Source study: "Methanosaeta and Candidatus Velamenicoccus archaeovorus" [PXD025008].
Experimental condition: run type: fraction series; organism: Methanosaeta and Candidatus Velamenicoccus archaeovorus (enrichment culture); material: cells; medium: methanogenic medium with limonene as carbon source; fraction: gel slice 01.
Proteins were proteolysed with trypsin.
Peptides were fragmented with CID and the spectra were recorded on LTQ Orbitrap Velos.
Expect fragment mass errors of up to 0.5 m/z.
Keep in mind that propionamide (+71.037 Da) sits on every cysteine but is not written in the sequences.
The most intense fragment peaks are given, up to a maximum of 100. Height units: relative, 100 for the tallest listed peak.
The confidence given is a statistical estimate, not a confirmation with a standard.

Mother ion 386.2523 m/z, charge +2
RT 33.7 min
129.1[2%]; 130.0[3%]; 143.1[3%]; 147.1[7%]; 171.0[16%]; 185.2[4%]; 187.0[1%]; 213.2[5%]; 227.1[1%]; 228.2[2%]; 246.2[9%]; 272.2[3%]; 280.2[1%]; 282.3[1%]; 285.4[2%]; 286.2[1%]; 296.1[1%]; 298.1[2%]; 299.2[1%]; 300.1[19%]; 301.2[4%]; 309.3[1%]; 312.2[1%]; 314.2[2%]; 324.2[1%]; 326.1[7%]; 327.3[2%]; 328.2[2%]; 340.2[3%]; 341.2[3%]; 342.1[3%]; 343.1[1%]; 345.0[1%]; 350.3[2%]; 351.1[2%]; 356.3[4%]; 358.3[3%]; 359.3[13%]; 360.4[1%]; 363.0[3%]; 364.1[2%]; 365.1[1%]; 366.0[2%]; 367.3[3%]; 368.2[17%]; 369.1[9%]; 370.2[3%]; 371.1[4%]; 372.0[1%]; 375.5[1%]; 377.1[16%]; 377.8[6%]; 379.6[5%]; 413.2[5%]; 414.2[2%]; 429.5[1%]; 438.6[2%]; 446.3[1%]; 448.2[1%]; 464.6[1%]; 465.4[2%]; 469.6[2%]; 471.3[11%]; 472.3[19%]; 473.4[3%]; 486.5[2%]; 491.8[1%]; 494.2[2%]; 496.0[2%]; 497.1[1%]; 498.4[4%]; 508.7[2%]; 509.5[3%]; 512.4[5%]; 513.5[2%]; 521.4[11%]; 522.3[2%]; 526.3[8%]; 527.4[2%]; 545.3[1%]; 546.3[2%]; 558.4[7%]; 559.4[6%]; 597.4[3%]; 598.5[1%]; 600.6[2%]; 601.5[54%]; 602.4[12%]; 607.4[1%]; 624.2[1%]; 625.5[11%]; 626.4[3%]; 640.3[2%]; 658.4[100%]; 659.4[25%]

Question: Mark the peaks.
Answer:
y(1)	147.1
y(2)	246.2
y(3)	359.3
y(4)	472.3
y(5)	601.5
y(6)	658.4
b(2)	171.0
b(3)	300.1
b(4)	413.2
b(5)	526.3
b(6)	625.5
y(1)-NH3	130.0
a(2)	143.1
a(3)	272.2
precursor-H2O++	377.1
y(3) isotope	360.4
b(4) isotope	414.2
y(4) isotope	473.4
b(5) isotope	527.4
y(5) isotope	602.4
b(6) isotope	626.4
y(6) isotope	659.4

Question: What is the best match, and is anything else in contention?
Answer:
  LGEILVK: 0.98

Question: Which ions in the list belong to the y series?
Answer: y1, y2, y3, y4, y5 and y6.

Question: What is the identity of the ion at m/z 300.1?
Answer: The m/z 300.1 peak is b(3), meaning the first 3 residues (LGE), charge 1+.

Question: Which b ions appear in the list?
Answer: b2, b3, b4, b5 and b6.